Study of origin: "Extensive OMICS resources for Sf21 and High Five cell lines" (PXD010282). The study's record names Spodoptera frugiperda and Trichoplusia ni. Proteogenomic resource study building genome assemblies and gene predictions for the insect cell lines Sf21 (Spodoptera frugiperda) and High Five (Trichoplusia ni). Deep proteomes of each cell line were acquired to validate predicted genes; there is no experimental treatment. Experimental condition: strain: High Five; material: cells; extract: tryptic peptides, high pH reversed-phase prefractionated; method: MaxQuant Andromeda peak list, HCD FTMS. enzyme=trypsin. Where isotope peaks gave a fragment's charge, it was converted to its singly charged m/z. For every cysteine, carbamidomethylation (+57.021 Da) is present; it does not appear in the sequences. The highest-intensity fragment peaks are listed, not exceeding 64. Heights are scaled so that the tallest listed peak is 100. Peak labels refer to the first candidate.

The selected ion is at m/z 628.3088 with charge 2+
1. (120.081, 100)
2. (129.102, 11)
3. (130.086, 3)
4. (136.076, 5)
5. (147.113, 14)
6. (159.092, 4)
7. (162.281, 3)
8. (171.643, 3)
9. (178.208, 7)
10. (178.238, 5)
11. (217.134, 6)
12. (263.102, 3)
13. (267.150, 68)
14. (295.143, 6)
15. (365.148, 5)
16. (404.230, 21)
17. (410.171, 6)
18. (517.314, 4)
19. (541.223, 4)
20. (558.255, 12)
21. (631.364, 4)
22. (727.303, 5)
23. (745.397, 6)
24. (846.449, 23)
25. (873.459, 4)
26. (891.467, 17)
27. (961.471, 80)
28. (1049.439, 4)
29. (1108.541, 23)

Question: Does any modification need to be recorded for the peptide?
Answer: Yes, the peptide carries deamidation on N3.

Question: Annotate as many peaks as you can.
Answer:
147.113: y1
404.230: y3
517.314: y4
631.364: y5
745.397: y6
846.449: y7
961.471: y8
1108.541: y9
295.143: b2
410.171: b3
129.102: y1-H2O
130.086: y1-NH3
267.150: a2
263.102: FN[Deamidated] internal
120.081: imm F
159.092: imm W

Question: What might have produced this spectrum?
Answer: FFN[Deamidated]TNNLWAK
Conf.: 0.99
Alternatives: nothing close

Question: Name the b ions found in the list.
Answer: b2 and b3.